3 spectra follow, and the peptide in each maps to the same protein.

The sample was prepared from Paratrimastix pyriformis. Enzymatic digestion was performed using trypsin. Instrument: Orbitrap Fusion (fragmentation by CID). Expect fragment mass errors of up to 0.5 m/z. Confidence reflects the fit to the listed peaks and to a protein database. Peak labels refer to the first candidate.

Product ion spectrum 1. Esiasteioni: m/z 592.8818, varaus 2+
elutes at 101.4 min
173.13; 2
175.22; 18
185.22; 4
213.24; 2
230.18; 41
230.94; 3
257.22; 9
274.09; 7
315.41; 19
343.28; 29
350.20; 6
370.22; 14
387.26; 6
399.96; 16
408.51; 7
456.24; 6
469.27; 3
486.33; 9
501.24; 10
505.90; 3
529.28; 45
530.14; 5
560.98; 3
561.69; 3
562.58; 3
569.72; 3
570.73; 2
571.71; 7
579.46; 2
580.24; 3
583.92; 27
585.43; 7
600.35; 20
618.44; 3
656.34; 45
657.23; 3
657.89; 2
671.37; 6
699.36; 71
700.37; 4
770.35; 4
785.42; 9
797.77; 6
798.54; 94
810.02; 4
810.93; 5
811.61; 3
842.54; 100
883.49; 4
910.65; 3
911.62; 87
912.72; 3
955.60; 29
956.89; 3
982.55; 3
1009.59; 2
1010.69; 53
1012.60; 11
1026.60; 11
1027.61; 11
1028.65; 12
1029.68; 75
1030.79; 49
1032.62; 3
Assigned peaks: 175.22 = y1, 274.09 = y2, 387.26 = y3, 486.33 = y4, 585.43 = y5, 656.34 = y6, 785.42 = y7, 842.54 = y8, 343.28 = b1, 529.28 = b3, 600.35 = b4, 699.36 = b5, 798.54 = b6, 911.62 = b7, 1010.69 = b8, 257.22 = y2-NH3, 370.22 = y3-NH3, 469.27 = y4-NH3, 315.41 = a1, 501.24 = a3, 583.92 = p-H2O(2+), 530.14 = b3+i, 657.23 = y6+i, 700.37 = b5+i, 912.72 = b7+i
Leading candidate: [TMT6plex]-LGEAVVLVR
Confidence in the match: 0.99

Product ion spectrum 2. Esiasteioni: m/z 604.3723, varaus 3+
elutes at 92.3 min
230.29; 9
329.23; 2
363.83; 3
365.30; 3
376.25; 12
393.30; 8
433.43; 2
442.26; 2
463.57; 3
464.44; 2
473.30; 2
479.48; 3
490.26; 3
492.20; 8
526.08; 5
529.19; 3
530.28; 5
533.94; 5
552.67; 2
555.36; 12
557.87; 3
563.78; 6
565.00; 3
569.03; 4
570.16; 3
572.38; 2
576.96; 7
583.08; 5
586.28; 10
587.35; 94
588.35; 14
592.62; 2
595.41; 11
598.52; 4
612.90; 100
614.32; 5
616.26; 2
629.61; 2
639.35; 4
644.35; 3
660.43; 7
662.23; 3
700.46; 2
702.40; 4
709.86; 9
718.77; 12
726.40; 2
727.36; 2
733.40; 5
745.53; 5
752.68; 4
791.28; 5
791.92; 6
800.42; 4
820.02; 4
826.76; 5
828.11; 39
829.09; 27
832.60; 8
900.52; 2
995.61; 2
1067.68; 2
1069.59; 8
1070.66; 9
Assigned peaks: 376.25 = y1, 490.26 = y2, 587.35 = y3, 702.40 = y4, 530.28 = y5(2+), 660.43 = y7(2+), 393.30 = b1, 492.20 = b2, 639.35 = b3, 555.36 = b5(2+), 612.90 = b6(2+), 718.77 = b8(2+), 365.30 = a1, 588.35 = y3+i
Leading candidate: [TMT6plex]-YVFLK[TMT6plex]DPNK[TMT6plex]
Confidence in the match: 0.99

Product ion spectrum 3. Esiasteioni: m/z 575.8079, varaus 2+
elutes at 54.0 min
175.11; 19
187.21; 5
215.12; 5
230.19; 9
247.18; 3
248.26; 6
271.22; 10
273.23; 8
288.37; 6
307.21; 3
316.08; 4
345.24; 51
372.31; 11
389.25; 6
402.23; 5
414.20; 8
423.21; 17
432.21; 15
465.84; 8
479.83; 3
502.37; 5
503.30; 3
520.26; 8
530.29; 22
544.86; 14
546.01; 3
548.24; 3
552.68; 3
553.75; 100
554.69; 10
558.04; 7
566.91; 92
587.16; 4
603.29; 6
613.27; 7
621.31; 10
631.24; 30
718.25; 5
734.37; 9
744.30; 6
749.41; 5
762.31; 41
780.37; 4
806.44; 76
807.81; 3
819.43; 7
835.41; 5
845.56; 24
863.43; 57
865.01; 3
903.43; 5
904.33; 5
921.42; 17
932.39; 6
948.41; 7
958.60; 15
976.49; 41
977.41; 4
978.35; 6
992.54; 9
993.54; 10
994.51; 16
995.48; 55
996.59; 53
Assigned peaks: 175.11 = y1, 389.25 = y3, 520.26 = y4, 621.31 = y5, 749.41 = y6, 806.44 = y7, 345.24 = b1, 402.23 = b2, 530.29 = b3, 631.24 = b4, 762.31 = b5, 863.43 = b6, 976.49 = b7, 271.22 = y2-NH3, 372.31 = y3-NH3, 613.27 = b4-H2O, 744.30 = b5-H2O, 734.37 = a5, 835.41 = a6, 566.91 = p-H2O(2+), 977.41 = b7+i
Leading candidate: [TMT6plex]-DGQTMTLR
Confidence in the match: 0.99

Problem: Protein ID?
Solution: Eukaryotic translation initiation factor 3 subunit D (PAPYR_12532, A0ABQ8U1R2).

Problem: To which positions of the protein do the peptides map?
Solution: LGEAVVLVR (358-366), DGQTMTLR (376-383), YVFLKDPNK (491-499).

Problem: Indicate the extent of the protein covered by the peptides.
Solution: The protein has 531 residues and they cover 26 of them (5%).